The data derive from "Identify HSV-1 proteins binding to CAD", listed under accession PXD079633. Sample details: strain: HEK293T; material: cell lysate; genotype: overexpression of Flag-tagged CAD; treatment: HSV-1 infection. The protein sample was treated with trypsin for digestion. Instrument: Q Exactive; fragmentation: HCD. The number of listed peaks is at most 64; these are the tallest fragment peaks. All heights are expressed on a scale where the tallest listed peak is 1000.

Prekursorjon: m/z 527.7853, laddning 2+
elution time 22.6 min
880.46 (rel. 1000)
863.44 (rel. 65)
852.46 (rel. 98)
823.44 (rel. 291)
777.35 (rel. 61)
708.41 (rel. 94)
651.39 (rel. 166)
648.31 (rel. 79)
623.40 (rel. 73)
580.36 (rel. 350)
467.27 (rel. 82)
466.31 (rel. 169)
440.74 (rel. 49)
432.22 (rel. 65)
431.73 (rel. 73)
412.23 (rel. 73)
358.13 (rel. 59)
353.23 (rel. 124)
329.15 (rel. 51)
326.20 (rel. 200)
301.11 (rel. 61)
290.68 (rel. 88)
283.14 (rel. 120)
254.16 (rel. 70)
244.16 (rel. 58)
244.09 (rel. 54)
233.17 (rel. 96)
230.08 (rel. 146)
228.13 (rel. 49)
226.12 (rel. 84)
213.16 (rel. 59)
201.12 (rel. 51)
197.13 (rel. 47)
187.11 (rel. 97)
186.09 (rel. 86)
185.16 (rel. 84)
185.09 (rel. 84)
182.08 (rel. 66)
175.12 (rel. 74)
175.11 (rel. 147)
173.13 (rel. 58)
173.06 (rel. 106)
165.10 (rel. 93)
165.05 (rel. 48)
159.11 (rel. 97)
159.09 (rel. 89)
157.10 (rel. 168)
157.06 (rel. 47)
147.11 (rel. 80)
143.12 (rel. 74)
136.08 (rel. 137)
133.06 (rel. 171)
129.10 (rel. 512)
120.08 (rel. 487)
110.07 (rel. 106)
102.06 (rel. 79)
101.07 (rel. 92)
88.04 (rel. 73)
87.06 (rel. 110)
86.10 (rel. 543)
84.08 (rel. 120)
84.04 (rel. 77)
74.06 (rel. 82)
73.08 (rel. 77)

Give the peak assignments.
86.10 [Imm-L/I]; 87.06 [Imm-N]; 88.04 [Imm-D]; 157.10 [y2-H2O]; 173.06 [int. GD]; 175.11 [y2]; 185.16 [int. VI-CO]; 186.09 [int. NA]; 197.13 [int. PV]; 213.16 [int. VI]; 228.13 [int. IN]; 230.08 [int. GDG]; 244.09 [int. AGD]; 254.16 [b2]; 290.68 [b5++]; 301.11 [int. AGDG]; 326.20 [b6++]; 329.15 [y4-H2O]; 353.23 [b3]; 358.13 [int. NAGD]; 412.23 [b8++]; 431.73 [b9-H2O++]; 432.22 [b9-NH3++]; 440.74 [b9++]; 466.31 [b4]; 580.36 [b5]; 623.40 [a6]; 651.39 [b6]; 708.41 [b7]; 823.44 [b8]; 863.44 [b9-NH3]; 880.46 [b9]

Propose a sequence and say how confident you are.
1. RPVINAGDGVG: 0.99

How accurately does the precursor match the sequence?
Since the calculated m/z is 527.7856, the error works out to -0.6 ppm.

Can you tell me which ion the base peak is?
m/z 880.46 is identified as b9, representing the first 9 residues (RPVINAGDG), charge 1+.

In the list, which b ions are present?
b2, b3, b4, b5, b6, b7, b8 and b9.

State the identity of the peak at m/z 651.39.
Ion: b6. m/z: 651.39. Corresponds to the first 6 residues (RPVINA), charge 1+.